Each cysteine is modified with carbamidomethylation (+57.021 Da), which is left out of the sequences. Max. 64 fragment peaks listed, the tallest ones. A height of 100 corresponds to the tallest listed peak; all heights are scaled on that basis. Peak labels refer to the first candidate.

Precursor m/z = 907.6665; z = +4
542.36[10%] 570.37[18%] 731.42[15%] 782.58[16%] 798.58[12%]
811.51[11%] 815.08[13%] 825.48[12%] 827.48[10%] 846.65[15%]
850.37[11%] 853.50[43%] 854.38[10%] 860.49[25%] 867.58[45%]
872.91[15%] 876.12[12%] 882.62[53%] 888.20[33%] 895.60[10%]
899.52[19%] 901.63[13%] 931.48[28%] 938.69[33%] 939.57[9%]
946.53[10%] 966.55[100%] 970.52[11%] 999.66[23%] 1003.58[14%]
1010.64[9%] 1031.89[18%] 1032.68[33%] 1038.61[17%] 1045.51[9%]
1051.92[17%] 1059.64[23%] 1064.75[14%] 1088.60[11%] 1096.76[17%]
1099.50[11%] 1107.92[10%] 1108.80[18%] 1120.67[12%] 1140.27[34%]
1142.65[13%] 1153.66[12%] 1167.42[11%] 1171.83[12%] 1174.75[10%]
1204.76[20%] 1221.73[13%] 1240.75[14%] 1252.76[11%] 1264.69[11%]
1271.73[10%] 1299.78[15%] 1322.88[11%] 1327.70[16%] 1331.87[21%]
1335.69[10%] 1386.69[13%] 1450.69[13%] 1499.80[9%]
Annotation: 731.42 [y5], 860.49 [y6], 931.48 [y7], 1059.64 [y8], 1335.69 [y10], 1450.69 [y11], 882.62 [y14^2], 1003.58 [y16^2], 1096.76 [y18^2], 1140.27 [y19^2], 1331.87 [y24^2], 888.20 [y24^3], 570.37 [b5], 853.50 [b8], 966.55 [b9], 1120.67 [b11], 1221.73 [b12], 867.58 [b18-H2O^2], 542.36 [a5], 825.48 [a8], 782.58 [y12^2 or b7], 854.38 [b8 M+1]
Proposed sequence: FIDGHPDAIPGTGASEGELAELDEM(+15.99)KAEYYETR
ID confidence: 99%
Runners-up: -
Modified residues: oxidation on M25
Formula: C157H235N39O58S
Monoisotopic mass: 3626.6359 Da
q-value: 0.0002

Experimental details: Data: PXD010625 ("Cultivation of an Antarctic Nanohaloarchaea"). The study cultivates the Antarctic nanohaloarchaeon Candidatus Nanohaloarchaeum antarcticus and shows it depends on the haloarchaeal host Halorubrum lacusprofundi. Proteomics of an enrichment co-culture rich in the nanohaloarchaeon assessed its metabolic pathways and the very large SPEARE protein. Protein from one culture was separated by gel electrophoresis into molecular-weight slices, and each slice was analysed. Experimental condition: run type: fraction series; organism: Candidatus Nanohaloarchaeum antarcticus with Halorubrum lacusprofundi (enrichment co-culture); material: cells (whole cell protein extract); extract: SDS-PAGE gel slice, in-gel trypsin digest; fraction: gel slice 52-95 kDa. The peptides come from proteins digested with trypsin. Which instrument? Orbitrap Fusion Lumos. Fragment tolerance: 0.5 m/z.